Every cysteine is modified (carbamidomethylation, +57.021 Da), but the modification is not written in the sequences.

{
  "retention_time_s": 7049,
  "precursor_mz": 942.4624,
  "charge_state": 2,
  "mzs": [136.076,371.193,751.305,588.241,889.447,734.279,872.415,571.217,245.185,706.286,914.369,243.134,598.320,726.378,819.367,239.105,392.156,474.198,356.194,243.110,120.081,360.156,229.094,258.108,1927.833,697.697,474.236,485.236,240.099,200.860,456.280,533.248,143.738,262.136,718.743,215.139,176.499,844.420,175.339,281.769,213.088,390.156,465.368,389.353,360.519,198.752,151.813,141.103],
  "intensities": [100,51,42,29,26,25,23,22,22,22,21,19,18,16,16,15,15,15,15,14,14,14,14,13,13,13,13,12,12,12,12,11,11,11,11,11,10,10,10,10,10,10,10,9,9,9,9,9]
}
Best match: LEQLNQYPDFNNYLI
Assignment confidence: 0.90
Other candidates: n/a
Chemical formula: C87H126N20O27 | Precursor mass error: +0.1 ppm | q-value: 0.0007 | Source protein: Transportin-1 (TNPO1, Q92973) | Position in protein: 45-59 | Species: Homo sapiens | Precursor neutral mass: 1882.910 Da
Assignments: y2 at 245.185 | b2 at 243.134 | b3 at 371.193 | b5 at 598.320 | b6 at 726.378 | b7 at 889.447 | b7-17 at 872.415 | a2 at 215.139 | internal QLN at 356.194 | internal PDF at 360.156 | internal NNY at 392.156 | internal PDFN at 474.198 | internal EQLN at 485.236 | internal PDFNN at 588.241 | internal PDFNNY at 751.305 | Imm-F at 120.081 | Imm-Y at 136.076

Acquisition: The sample was obtained from Homo sapiens. Peptides were produced with trypsin as the protease. Measured on Q Exactive HF (HCD).